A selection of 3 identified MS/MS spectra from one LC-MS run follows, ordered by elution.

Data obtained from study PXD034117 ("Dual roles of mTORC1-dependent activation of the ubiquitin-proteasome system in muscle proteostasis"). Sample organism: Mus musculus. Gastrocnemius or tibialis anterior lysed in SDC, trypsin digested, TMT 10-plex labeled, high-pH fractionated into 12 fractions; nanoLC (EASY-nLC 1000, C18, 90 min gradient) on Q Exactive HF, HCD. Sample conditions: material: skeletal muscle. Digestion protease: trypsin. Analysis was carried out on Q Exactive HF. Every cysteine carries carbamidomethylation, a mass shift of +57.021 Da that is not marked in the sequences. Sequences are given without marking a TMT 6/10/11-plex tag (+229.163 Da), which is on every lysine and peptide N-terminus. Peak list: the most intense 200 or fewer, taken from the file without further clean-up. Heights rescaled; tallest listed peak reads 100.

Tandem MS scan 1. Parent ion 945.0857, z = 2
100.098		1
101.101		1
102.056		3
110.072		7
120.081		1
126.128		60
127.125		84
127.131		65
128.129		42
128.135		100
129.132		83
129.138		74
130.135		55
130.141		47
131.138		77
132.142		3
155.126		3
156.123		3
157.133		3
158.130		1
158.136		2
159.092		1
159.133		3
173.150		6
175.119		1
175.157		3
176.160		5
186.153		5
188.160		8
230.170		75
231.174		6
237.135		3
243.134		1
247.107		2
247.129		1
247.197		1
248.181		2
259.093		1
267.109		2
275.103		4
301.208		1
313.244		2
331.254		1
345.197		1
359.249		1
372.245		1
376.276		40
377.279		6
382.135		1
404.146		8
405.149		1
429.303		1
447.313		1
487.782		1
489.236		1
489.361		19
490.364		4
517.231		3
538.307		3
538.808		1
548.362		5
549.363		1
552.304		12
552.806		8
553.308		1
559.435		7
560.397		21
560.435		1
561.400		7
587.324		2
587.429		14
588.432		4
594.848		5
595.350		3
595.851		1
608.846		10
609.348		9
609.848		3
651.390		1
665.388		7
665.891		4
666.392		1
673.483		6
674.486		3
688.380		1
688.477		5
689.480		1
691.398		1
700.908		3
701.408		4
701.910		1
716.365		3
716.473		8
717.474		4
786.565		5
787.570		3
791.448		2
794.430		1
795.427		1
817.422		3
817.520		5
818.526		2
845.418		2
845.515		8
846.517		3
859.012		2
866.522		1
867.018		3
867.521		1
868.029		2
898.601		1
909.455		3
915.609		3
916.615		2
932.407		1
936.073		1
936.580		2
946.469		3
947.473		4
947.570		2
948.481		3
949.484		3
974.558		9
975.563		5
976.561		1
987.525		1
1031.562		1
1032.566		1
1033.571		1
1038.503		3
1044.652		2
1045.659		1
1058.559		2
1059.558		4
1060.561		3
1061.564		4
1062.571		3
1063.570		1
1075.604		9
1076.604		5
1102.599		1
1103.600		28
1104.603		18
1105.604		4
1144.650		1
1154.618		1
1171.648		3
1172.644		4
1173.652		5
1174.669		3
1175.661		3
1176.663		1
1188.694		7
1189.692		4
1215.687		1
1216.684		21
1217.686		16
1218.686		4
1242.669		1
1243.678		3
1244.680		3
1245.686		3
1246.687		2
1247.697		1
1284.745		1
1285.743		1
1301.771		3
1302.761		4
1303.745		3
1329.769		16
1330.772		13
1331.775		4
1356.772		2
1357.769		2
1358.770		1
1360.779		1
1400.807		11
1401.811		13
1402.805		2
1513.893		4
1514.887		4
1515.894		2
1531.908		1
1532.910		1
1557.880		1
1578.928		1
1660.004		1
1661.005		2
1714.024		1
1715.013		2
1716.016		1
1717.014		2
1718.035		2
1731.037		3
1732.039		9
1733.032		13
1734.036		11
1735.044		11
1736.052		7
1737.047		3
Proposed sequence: KEEEELIALK (99%)
Fragment matches: [(376.276, "y1+"), (489.361, "y2+"), (560.397, "y3+"), (673.483, "y4+"), (786.565, "y5+"), (915.609, "y6+"), (1044.652, "y7+"), (587.429, "b1+"), (716.473, "b2+"), (845.515, "b3+"), (974.558, "b4+"), (1103.600, "b5+"), (552.304, "b5++"), (1216.684, "b6+"), (608.846, "b6++"), (1329.769, "b7+"), (665.388, "b7++"), (1400.807, "b8+"), (700.908, "b8++"), (1513.893, "b9+"), (359.249, "y1-NH3+"), (559.435, "a1+"), (688.477, "a2+"), (817.520, "a3+"), (1075.604, "a5+"), (1188.694, "a6+"), (1301.771, "a7+"), (936.073, "precursor-H2O++"), (243.134, "internal-EL"), (259.093, "internal-EE"), (102.056, "Imm-E"), (230.170, "tag ion"), (126.128, "tag reporter"), (127.125, "tag reporter"), (127.131, "tag reporter"), (128.129, "tag reporter"), (128.135, "tag reporter"), (129.132, "tag reporter"), (129.138, "tag reporter"), (130.135, "tag reporter"), (130.141, "tag reporter"), (131.138, "tag reporter"), (132.142, "tag reporter isotope"), (231.174, "tag ion isotope"), (377.279, "y1+ isotope"), (490.364, "y2+ isotope"), (552.806, "b5++ isotope"), (553.308, "b5++ 2nd isotope"), (560.435, "a1+ isotope"), (561.400, "y3+ isotope"), (588.432, "b1+ isotope"), (609.348, "b6++ isotope"), (609.848, "b6++ 2nd isotope"), (665.891, "b7++ isotope"), (666.392, "b7++ 2nd isotope"), (674.486, "y4+ isotope"), (689.480, "a2+ isotope"), (701.408, "b8++ isotope"), (701.910, "b8++ 2nd isotope"), (717.474, "b2+ isotope"), (787.570, "y5+ isotope"), (818.526, "a3+ isotope"), (846.517, "b3+ isotope"), (916.615, "y6+ isotope"), (936.580, "precursor-H2O++ isotope"), (975.563, "b4+ isotope"), (976.561, "b4+ 2nd isotope"), (1045.659, "y7+ isotope"), (1076.604, "a5+ isotope"), (1104.603, "b5+ isotope"), (1105.604, "b5+ 2nd isotope"), (1189.692, "a6+ isotope"), (1217.686, "b6+ isotope"), (1218.686, "b6+ 2nd isotope"), (1330.772, "b7+ isotope"), (1331.775, "b7+ 2nd isotope"), (1401.811, "b8+ isotope"), (1402.805, "b8+ 2nd isotope"), (1514.887, "b9+ isotope"), (1515.894, "b9+ 2nd isotope")]

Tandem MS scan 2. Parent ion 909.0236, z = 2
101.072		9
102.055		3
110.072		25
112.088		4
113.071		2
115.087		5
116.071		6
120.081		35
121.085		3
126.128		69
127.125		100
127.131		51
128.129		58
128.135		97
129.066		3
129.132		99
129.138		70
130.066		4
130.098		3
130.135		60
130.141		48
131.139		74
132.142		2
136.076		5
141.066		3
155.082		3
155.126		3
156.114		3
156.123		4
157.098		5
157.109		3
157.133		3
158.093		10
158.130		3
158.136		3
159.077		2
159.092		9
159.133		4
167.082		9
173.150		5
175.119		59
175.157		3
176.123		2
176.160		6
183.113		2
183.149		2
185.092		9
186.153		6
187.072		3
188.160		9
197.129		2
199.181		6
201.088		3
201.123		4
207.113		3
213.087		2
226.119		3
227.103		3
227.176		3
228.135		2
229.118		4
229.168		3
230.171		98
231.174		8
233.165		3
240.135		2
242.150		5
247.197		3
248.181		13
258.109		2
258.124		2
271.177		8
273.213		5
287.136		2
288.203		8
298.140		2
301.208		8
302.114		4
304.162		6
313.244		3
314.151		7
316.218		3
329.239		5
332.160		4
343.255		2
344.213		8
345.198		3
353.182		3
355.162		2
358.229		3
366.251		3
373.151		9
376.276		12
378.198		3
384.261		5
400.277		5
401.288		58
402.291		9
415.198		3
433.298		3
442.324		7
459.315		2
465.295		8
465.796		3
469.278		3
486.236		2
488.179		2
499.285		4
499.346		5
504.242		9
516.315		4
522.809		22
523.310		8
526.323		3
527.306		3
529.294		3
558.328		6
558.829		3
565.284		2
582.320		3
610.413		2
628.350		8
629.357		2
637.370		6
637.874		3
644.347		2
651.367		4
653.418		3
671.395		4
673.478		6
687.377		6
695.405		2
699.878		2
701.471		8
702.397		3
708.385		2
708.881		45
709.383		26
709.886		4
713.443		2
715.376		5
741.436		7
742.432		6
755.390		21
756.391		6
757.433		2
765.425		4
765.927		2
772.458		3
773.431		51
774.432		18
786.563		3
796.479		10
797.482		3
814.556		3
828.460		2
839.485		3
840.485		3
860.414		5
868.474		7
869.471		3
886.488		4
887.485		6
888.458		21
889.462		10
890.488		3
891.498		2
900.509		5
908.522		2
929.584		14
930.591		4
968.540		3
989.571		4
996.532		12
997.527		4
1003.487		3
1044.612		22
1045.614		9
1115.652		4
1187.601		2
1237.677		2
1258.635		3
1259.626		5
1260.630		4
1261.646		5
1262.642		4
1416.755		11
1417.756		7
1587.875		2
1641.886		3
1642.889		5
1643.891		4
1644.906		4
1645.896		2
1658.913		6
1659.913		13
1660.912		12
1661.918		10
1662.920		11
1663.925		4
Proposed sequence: NKLDDAWDLLR (99%)
Fragment matches: [(175.119, "y1+"), (288.203, "y2+"), (401.288, "y3+"), (516.315, "y4+"), (702.397, "y5+"), (773.431, "y6+"), (888.458, "y7+"), (1003.487, "y8+"), (344.213, "b1+"), (701.471, "b2+"), (814.556, "b3+"), (929.584, "b4+"), (1044.612, "b5+"), (522.809, "b5++"), (1115.652, "b6+"), (558.328, "b6++"), (651.367, "b7++"), (1416.755, "b8+"), (708.881, "b8++"), (765.425, "b9++"), (157.109, "y1-H2O+"), (158.093, "y1-NH3+"), (271.177, "y2-NH3+"), (384.261, "y3-NH3+"), (499.285, "y4-NH3+"), (699.878, "b8-H2O++"), (316.218, "a1+"), (673.478, "a2+"), (786.563, "a3+"), (900.509, "precursor-NH3++"), (159.077, "internal-DA-CO"), (187.072, "internal-DA"), (199.181, "internal-LL-CO"), (201.123, "internal-LD-CO"), (227.176, "internal-LL"), (229.118, "internal-LD"), (258.124, "internal-AW"), (302.114, "internal-WD"), (373.151, "internal-DAW"), (415.198, "internal-WDL"), (486.236, "internal-AWDL"), (488.179, "internal-DDAW"), (112.088, "Imm-R-NH3"), (159.092, "Imm-W"), (230.171, "tag ion"), (126.128, "tag reporter"), (127.125, "tag reporter"), (127.131, "tag reporter"), (128.129, "tag reporter"), (128.135, "tag reporter"), (129.132, "tag reporter"), (129.138, "tag reporter"), (130.135, "tag reporter"), (130.141, "tag reporter"), (131.139, "tag reporter"), (132.142, "tag reporter isotope"), (176.123, "y1+ isotope"), (231.174, "tag ion isotope"), (402.291, "y3+ isotope"), (523.310, "b5++ isotope"), (558.829, "b6++ isotope"), (709.383, "b8++ isotope"), (709.886, "b8++ 2nd isotope"), (765.927, "b9++ isotope"), (774.432, "y6+ isotope"), (889.462, "y7+ isotope"), (930.591, "b4+ isotope"), (1045.614, "b5+ isotope"), (1417.756, "b8+ isotope")]

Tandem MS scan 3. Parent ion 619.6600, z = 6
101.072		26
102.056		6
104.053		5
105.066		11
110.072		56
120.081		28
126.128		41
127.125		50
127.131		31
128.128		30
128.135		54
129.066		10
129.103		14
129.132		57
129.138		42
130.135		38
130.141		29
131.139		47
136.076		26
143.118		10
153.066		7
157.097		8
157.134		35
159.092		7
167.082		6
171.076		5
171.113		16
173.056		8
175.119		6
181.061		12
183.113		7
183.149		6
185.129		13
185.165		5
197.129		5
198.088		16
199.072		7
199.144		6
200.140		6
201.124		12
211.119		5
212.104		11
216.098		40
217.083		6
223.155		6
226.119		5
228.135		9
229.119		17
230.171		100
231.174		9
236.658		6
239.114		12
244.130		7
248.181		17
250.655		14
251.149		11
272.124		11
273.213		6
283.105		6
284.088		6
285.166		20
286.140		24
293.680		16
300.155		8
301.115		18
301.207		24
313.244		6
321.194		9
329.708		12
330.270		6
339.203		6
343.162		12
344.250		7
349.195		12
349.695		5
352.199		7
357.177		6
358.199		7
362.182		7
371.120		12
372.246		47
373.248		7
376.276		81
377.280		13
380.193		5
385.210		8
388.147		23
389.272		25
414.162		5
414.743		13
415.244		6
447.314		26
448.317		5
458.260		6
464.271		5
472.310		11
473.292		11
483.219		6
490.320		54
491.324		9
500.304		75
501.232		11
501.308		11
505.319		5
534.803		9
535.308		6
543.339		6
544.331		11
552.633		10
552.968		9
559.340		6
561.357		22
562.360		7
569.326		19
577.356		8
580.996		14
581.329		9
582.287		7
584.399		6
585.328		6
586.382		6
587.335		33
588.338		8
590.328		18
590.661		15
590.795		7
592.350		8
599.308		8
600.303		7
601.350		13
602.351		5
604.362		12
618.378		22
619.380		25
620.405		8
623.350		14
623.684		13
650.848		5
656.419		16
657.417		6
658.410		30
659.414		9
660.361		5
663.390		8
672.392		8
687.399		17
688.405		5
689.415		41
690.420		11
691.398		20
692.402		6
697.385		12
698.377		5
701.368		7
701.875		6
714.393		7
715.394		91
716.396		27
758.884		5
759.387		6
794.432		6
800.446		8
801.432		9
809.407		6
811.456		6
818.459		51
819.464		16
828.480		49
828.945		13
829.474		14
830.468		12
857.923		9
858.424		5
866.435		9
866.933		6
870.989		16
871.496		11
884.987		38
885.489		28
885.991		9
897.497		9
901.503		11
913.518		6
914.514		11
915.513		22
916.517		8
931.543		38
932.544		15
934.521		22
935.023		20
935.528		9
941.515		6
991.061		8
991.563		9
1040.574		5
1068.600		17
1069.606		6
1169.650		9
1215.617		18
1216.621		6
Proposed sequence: AAQSQLSQGDLVVAIDGVNTDTMTHLEAQNK (98%)
Fragment matches: [(376.276, "y1+"), (490.320, "y2+"), (689.415, "y4+"), (818.459, "y5+"), (931.543, "y6+"), (1068.600, "y7+"), (534.803, "y7++"), (1169.650, "y8+"), (585.328, "y8++"), (650.848, "y9++"), (701.368, "y10++"), (758.884, "y11++"), (809.407, "y12++"), (866.435, "y13++"), (301.207, "b1+"), (372.246, "b2+"), (500.304, "b3+"), (587.335, "b4+"), (715.394, "b5+"), (828.480, "b6+"), (915.513, "b7+"), (1215.617, "b10+"), (473.292, "y2-NH3+"), (601.350, "y3-NH3+"), (672.392, "y4-NH3+"), (800.446, "y5-H2O+"), (801.432, "y5-NH3+"), (914.514, "y6-NH3+"), (857.923, "y13-NH3++"), (569.326, "b4-H2O+"), (697.385, "b5-H2O+"), (811.456, "b6-NH3+"), (897.497, "b7-H2O+"), (273.213, "a1+"), (344.250, "a2+"), (472.310, "a3+"), (559.340, "a4+"), (687.399, "a5+"), (129.103, "internal-GV-CO"), (143.118, "internal-VA-CO"), (157.097, "internal-GV"), (157.134, "internal-AI-CO"), (171.113, "internal-VA"), (173.056, "internal-GD"), (183.113, "internal-LS-H2O"), (185.129, "internal-AI"), (198.088, "internal-QS-H2O"), (199.072, "internal-TD-H2O"), (199.144, "internal-VV"), (201.124, "internal-LS"), (211.119, "internal-TH-CO"), (216.098, "internal-QS"), (217.083, "internal-TD"), (223.155, "internal-HL-CO"), (229.119, "internal-DL"), (239.114, "internal-TH"), (251.149, "internal-HL"), (272.124, "internal-DGV"), (286.140, "internal-GDL"), (300.155, "internal-AID"), (301.115, "internal-QGD"), (352.199, "internal-THL"), (357.177, "internal-AIDG"), (362.182, "internal-HLE-H2O"), (380.193, "internal-HLE"), (385.210, "internal-GDLV"), (388.147, "internal-SQGD"), (101.072, "Imm-Q"), (102.056, "Imm-E"), (104.053, "Imm-M"), (110.072, "Imm-H"), (230.171, "tag ion"), (126.128, "tag reporter"), (127.125, "tag reporter"), (127.131, "tag reporter"), (128.128, "tag reporter"), (128.135, "tag reporter"), (129.132, "tag reporter"), (129.138, "tag reporter"), (130.135, "tag reporter"), (130.141, "tag reporter"), (131.139, "tag reporter"), (231.174, "tag ion isotope"), (373.248, "b2+ isotope"), (377.280, "y1+ isotope"), (491.324, "y2+ isotope"), (501.308, "b3+ isotope"), (535.308, "y7++ isotope"), (588.338, "b4+ isotope"), (602.351, "y3-NH3+ isotope"), (688.405, "a5+ isotope"), (690.420, "y4+ isotope"), (701.875, "y10++ isotope"), (716.396, "b5+ isotope"), (759.387, "y11++ isotope"), (819.464, "y5+ isotope"), (858.424, "y13-NH3++ isotope"), (866.933, "y13++ isotope"), (916.517, "b7+ isotope"), (932.544, "y6+ isotope"), (1069.606, "y7+ isotope"), (1216.621, "b10+ isotope")]